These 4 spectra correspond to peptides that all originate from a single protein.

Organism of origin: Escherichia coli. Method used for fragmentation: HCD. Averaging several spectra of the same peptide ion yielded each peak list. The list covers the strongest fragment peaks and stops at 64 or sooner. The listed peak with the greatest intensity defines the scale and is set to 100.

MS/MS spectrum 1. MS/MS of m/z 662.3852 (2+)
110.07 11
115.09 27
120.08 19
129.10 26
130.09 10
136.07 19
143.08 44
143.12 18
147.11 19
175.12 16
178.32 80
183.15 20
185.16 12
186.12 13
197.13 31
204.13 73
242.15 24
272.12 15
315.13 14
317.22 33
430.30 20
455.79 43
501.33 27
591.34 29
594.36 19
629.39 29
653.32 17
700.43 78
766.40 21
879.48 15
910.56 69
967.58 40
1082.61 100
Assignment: AAVN(deam)GPIAQALIGK (confident)
Peak labels:
110.07 11 ?
115.09 27 a(2)
120.08 19 ?
129.10 26 y(1)-H2O
130.09 10 y(1)-NH3
136.07 19 ?
143.08 44 b(2)
143.12 18 ?
147.11 19 y(1)
175.12 16 ?
178.32 80 ?
183.15 20 ?
185.16 12 ?
186.12 13 y(2)-H2O
197.13 31 ?
204.13 73 y(2)
242.15 24 b(3)
272.12 15 internal-VN(deam)G
315.13 14 ?
317.22 33 y(3)
430.30 20 y(4)
455.79 43 y(9) 2+
501.33 27 y(5)
591.34 29 y(12) 2+
594.36 19 internal-PIAQAL
629.39 29 y(6)
653.32 17 ?
700.43 78 y(7)
766.40 21 ?
879.48 15 ?
910.56 69 y(9)
967.58 40 y(10)
1082.61 100 y(11)

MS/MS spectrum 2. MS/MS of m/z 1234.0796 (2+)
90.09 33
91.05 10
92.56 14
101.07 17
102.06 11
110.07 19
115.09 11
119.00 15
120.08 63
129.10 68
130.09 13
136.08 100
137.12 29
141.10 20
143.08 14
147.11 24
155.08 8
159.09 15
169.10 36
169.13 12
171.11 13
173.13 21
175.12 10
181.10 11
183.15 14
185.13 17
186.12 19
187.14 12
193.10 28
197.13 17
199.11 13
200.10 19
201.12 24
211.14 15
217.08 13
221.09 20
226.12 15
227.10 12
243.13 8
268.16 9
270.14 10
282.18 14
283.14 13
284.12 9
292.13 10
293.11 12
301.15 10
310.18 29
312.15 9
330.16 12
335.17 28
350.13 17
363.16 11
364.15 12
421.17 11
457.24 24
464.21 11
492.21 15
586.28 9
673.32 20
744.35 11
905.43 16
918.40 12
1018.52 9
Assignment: AAGYELGKDITLAMDCAASEFYK (confident)
Peak labels:
90.09 33 ?
91.05 10 ?
92.56 14 ?
101.07 17 ?
102.06 11 imm. E
110.07 19 ?
115.09 11 a(2)
119.00 15 ?
120.08 63 imm. F
129.10 68 y(1)-H2O
130.09 13 y(1)-NH3
136.08 100 imm. Y
137.12 29 ?
141.10 20 ?
143.08 14 b(2)
147.11 24 y(1)
155.08 8 ?
159.09 15 ?
169.10 36 ?
169.13 12 ?
171.11 13 ?
173.13 21 ?
175.12 10 ?
181.10 11 ?
183.15 14 ?
185.13 17 ?
186.12 19 ?
187.14 12 ?
193.10 28 ?
197.13 17 ?
199.11 13 ?
200.10 19 b(3)
201.12 24 ?
211.14 15 ?
217.08 13 ?
221.09 20 ?
226.12 15 ?
227.10 12 ?
243.13 8 ?
268.16 9 ?
270.14 10 ?
282.18 14 ?
283.14 13 ?
284.12 9 ?
292.13 10 internal-AGY
293.11 12 ?
301.15 10 internal-GKD
310.18 29 y(2)
312.15 9 internal-DIT-H2O
330.16 12 internal-DIT
335.17 28 a(4)
350.13 17 internal-GYE
363.16 11 b(4)
364.15 12 internal-SEF
421.17 11 internal-AGYE
457.24 24 y(3)
464.21 11 a(5)
492.21 15 b(5)
586.28 9 y(4)
673.32 20 y(5)
744.35 11 y(6)
905.43 16 b(9)
918.40 12 y(8)
1018.52 9 b(10)

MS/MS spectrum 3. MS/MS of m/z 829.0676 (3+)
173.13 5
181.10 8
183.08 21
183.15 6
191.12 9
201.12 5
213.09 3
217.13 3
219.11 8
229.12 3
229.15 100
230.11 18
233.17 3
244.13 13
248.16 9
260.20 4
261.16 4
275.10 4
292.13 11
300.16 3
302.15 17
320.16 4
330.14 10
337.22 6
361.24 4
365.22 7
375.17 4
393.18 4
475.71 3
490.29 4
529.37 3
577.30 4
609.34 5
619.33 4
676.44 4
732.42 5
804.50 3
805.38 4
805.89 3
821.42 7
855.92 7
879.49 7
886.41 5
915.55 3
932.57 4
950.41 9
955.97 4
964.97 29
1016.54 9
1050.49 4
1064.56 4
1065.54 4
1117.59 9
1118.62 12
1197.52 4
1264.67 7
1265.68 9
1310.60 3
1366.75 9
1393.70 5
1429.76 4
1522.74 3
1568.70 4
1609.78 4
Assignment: AGEGNKAFTSEEFTHFLEELTK (confident)
Peak labels:
173.13 5 ?
181.10 8 ?
183.08 21 ?
183.15 6 ?
191.12 9 ?
201.12 5 ?
213.09 3 ?
217.13 3 ?
219.11 8 ?
229.12 3 ?
229.15 100 ?
230.11 18 a(3)
233.17 3 ?
244.13 13 ?
248.16 9 y(2)
260.20 4 ?
261.16 4 ?
275.10 4 ?
292.13 11 ?
300.16 3 ?
302.15 17 internal-AFT-H2O
320.16 4 internal-AFT
330.14 10 ?
337.22 6 ?
361.24 4 y(3)
365.22 7 ?
375.17 4 ?
393.18 4 ?
475.71 3 ?
490.29 4 y(4)
529.37 3 ?
577.30 4 ?
609.34 5 ?
619.33 4 y(5)
676.44 4 ?
732.42 5 y(6)
804.50 3 ?
805.38 4 y(21) 3+
805.89 3 ?
821.42 7 ?
855.92 7 y(14) 2+
879.49 7 y(7)
886.41 5 ?
915.55 3 ?
932.57 4 ?
950.41 9 ?
955.97 4 y(16)-H2O 2+
964.97 29 y(16) 2+
1016.54 9 y(8)
1050.49 4 ?
1064.56 4 ?
1065.54 4 ?
1117.59 9 y(9)
1118.62 12 ?
1197.52 4 ?
1264.67 7 y(10)
1265.68 9 y(10) M+1
1310.60 3 ?
1366.75 9 ?
1393.70 5 y(11)
1429.76 4 ?
1522.74 3 y(12)
1568.70 4 ?
1609.78 4 y(13)

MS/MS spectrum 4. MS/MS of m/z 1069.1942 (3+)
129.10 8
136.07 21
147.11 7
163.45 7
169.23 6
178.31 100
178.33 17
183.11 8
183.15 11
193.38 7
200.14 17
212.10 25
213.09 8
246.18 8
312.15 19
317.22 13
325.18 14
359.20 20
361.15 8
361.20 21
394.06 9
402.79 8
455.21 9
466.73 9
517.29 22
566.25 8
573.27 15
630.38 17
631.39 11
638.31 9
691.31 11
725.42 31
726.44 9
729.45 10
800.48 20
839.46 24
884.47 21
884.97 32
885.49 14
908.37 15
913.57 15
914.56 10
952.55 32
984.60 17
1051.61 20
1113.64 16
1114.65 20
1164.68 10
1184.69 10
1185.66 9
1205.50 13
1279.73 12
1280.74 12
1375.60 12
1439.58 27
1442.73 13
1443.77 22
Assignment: AKGM(ox)N(deam)TAVGDEGGYAPNLGSNAEALAVIAEAVK (fairly confident)
Peak labels:
129.10 8 y(1)-H2O
136.07 21 imm. Y
147.11 7 y(1)
163.45 7 ?
169.23 6 ?
178.31 100 ?
178.33 17 ?
183.11 8 b(2)-NH3
183.15 11 ?
193.38 7 ?
200.14 17 b(2)
212.10 25 ?
213.09 8 ?
246.18 8 y(2)
312.15 19 ?
317.22 13 y(3)
325.18 14 internal-PNL
359.20 20 ?
361.15 8 ?
361.20 21 ?
394.06 9 ?
402.79 8 ?
455.21 9 ?
466.73 9 ?
517.29 22 y(5)
566.25 8 ?
573.27 15 ?
630.38 17 y(6)
631.39 11 y(6) M+1
638.31 9 ?
691.31 11 b(7)
725.42 31 ?
726.44 9 ?
729.45 10 y(7)
800.48 20 y(8)
839.46 24 ?
884.47 21 ?
884.97 32 ?
885.49 14 ?
908.37 15 ?
913.57 15 y(9)
914.56 10 y(9) M+1
952.55 32 ?
984.60 17 y(10)
1051.61 20 ?
1113.64 16 y(11)
1114.65 20 y(11) M+1
1164.68 10 ?
1184.69 10 y(12)
1185.66 9 ?
1205.50 13 b(13)
1279.73 12 ?
1280.74 12 ?
1375.60 12 b(15)-CH4SO
1439.58 27 b(15)
1442.73 13 ?
1443.77 22 ?

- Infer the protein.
  Enolase (eno, P0A6P9).

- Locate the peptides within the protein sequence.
  AAVNGPIAQALIGK (69-82), AKGMNTAVGDEGGYAPNLGSNAEALAVIAEAVK (199-231), AAGYELGKDITLAMDCAASEFYK (232-254), AGEGNKAFTSEEFTHFLEELTK (261-282).

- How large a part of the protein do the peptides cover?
  21% of the protein: 92 of 432 residues.